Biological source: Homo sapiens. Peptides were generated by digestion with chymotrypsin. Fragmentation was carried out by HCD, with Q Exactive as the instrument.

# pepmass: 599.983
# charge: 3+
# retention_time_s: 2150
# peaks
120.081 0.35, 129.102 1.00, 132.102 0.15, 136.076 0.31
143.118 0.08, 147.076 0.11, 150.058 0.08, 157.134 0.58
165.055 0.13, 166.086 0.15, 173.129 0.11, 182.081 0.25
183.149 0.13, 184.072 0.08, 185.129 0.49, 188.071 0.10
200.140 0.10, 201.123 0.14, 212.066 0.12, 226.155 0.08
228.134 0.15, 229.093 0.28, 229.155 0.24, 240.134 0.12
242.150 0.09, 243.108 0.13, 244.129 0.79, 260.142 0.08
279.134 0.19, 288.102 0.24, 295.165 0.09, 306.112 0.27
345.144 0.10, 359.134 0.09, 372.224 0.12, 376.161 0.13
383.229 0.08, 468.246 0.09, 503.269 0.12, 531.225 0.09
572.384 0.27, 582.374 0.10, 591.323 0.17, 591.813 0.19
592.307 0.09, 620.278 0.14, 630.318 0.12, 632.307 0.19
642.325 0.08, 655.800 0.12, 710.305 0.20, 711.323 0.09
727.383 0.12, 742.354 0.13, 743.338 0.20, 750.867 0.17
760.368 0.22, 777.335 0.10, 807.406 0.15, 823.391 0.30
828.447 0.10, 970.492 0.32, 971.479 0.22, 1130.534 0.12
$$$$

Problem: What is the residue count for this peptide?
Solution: The peptide has 15 residues.

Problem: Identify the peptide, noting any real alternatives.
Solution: LAINQKC[Carbamidomethyl]PLQEMKPQ
Reliability: 99%

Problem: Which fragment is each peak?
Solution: 244.129 is y2, 157.134 is a2, 185.129 is b2, 970.492 is y8, 760.368 is y6, 743.338 is y6-NH3, 632.307 is y5, 750.867 is y12²⁺, 807.406 is y13²⁺, 742.354 is y6-H2O, 503.269 is y4, 1130.534 is y9, 372.224 is y3, 727.383 is int(PLQEMK), 147.076 is y1, 828.447 is b7, 468.246 is int(PLQE)

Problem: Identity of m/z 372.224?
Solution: The ion observed at m/z 372.224 is y3. It represents the last 3 residues (KPQ), charge 1+.

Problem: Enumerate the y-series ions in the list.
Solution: y1, y2, y3, y4, y5, y6, y8, y9, y12 and y13.

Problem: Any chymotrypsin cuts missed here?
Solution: It contains 2, located after L1 and L9.

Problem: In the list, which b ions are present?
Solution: b2 and b7.